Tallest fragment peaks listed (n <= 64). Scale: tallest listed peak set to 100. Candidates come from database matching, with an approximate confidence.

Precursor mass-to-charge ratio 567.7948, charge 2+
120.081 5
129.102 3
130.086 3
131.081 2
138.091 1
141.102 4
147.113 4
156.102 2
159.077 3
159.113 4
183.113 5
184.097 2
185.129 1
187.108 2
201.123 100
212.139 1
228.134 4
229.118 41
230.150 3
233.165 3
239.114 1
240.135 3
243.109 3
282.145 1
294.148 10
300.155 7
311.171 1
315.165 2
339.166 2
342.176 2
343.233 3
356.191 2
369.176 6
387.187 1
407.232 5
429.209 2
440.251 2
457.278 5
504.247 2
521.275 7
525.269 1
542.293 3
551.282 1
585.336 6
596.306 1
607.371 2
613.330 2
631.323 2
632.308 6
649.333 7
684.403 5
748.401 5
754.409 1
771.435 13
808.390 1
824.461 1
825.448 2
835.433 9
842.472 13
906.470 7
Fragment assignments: y1 +K at 147.11, y2 +M(ox) at 294.15, y3 +L at 407.23, y4 +N at 521.28, y5 +Q at 649.33, y6 +V at 748.40, y7 +S at 835.43, y8 +A at 906.47, b2 +DL at 229.12, b3 +A at 300.16, b4 +S at 387.19, y1-18 at 129.10, y1-17 at 130.09, y2-64 at 230.15, y3-64 at 343.23, y4-64 at 457.28, y4-17 at 504.25, y5-64 at 585.34, y5-17 at 632.31, y6-64 at 684.40, y7-64 at 771.44, y8-64 at 842.47, b3-18 at 282.15, b4-18 at 369.18, b6-18 at 596.31, a2 at 201.12, internal AS-28 at 131.08, internal AS at 159.08, internal SV-28 at 159.11, internal LA at 185.13, internal SV at 187.11, internal VQ at 228.13, internal QN at 243.11, internal SVQ at 315.17, internal VQN at 342.18, internal QNL at 356.19, internal SVQN at 429.21
Candidates, best first:
#1 DLASVQNLM(ox)K (secure)
PTMs: oxidation on M9 | Chemical formula: C47H83N13O17S | Error: -0.0 ppm | Matched intensity: 86% | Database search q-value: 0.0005 | Measured neutral mass: 1133.575 Da

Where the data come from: The study covers Spodoptera frugiperda and Trichoplusia ni. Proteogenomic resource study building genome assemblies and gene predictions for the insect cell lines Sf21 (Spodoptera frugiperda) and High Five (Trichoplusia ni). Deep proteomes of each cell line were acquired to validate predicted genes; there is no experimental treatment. Recorded for this sample: strain: Sf21; material: cells; extract: tryptic peptides, high pH reversed-phase prefractionated; method: MaxQuant Andromeda peak list, HCD FTMS. The protease used was trypsin. Multiply charged fragments may be listed at their singly charged m/z, since the data were charge-deconvoluted.